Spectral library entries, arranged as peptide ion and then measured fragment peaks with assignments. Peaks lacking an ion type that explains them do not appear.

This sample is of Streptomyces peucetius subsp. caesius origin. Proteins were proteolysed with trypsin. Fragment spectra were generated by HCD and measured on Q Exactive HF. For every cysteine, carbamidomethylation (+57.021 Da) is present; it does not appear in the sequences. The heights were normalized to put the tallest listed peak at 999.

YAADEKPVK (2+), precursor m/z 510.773
(84.081,93) <imm. K-NH3>
(129.102,236) <y1-H2O>
(130.086,59) <y1-NH3>
(136.076,999) <imm. Y>
(147.113,89) <y1>
(169.135,35) <int. PV-CO>
(197.130,26) <int. PV>
(207.113,640) <a2>
(235.108,271) <b2>
(325.223,26) <y3-H2O>
(343.234,252) <y3>
(393.723,75) <y7^2+>
(429.242,104) <y8^2+>
(471.331,59) <y4>
(600.371,88) <y5>
(715.399,94) <y6>
(786.435,201) <y7>
(857.471,71) <y8>
Estimated probability: 99%